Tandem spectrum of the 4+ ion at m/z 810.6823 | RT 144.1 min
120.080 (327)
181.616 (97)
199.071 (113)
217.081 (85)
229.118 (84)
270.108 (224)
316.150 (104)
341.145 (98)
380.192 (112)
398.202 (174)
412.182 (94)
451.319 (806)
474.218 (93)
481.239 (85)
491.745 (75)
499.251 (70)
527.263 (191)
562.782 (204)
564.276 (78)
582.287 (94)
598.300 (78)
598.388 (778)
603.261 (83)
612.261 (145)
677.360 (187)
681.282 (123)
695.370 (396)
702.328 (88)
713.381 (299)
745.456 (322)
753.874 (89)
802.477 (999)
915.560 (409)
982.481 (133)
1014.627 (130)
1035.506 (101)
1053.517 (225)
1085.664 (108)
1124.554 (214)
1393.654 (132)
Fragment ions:
m/z 451.319: y1
m/z 598.388: y2
m/z 745.456: y3
m/z 802.477: y4
m/z 915.560: y5
m/z 1014.627: y6
m/z 1085.664: y7
m/z 398.202: b5
m/z 499.251: b6
m/z 713.381: b8
m/z 982.481: b11
m/z 1053.517: b12
m/z 1124.554: b13
m/z 380.192: b5-H2O
m/z 481.239: b6-H2O
m/z 582.287: b7-H2O
m/z 695.370: b8-H2O
m/z 1035.506: b12-H2O
m/z 1393.654: b16-H2O
m/z 199.071: internal ES-H2O
m/z 217.081: internal ES
m/z 229.118: internal VE
m/z 270.108: internal PDG
m/z 316.150: internal VES
m/z 341.145: internal PDGA
m/z 412.182: internal PDGAA
m/z 120.080: immonium F
Best hit: TGPAATTLPDGAAAESLVESSEVAVIGFFK(tmtpro) (prob. 90%)
Modifications: a TMTpro tag on K30; Calculated monoisotopic mass: 3238.6934 Da; Error: +2.1 ppm; Share of listed intensity explained: 81%; Organism: Homo sapiens; Precursor neutral mass: 3238.700 Da

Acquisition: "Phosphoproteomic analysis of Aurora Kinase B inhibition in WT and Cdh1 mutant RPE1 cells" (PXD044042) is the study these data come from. Sample: Homo sapiens. Sample conditions: strain: RPE1; material: cells; tmt mix: wild type and Cdh1 mutant, barasertib and untreated. Cleavage enzyme: trypsin. For these measurements the instrument was Orbitrap Eclipse and fragmentation was done by HCD.